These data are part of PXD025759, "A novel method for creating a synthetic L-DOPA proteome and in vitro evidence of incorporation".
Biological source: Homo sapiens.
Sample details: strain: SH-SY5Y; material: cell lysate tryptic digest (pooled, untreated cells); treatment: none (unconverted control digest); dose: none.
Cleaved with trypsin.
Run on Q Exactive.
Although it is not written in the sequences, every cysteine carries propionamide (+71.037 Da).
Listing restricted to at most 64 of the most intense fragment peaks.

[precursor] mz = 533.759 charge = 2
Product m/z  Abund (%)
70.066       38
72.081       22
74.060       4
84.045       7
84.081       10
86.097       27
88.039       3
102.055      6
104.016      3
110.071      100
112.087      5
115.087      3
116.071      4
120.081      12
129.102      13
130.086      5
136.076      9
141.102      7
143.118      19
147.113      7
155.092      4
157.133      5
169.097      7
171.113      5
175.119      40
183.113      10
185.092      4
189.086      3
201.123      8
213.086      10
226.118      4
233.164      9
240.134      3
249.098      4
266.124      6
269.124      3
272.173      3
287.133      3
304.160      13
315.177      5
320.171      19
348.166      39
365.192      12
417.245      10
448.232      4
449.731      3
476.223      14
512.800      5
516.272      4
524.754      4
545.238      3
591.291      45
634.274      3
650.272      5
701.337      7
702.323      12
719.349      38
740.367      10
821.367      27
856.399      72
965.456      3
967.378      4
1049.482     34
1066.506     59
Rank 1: (-17.03)-QVHQCIER
P(correct): 99%
Modified residues: cyclisation to pyroglutamate on the N-terminus
Formula: C44H71N15O14S
Explained intensity: 58%
Bond coverage: 5 of 7
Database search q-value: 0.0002
Fragment annotation:
mz,ion
72.081,imm. V
84.045,a1
86.097,imm. L/I
102.055,imm. E
110.071,imm. H
112.087,imm. R-NH3
175.119,y1
183.113,a2
266.124,int(HQ)
287.133,y2-NH3
304.160,y2
320.171,a3
348.166,b3
365.192,int(VHQ)
417.245,y3
448.232,a4
476.223,b4
524.754,parent-H2O^2+
545.238,int(QCIE)
591.291,y4
650.272,b5
701.337,y5-H2O
702.323,y5-NH3
719.349,y5
1066.506,parent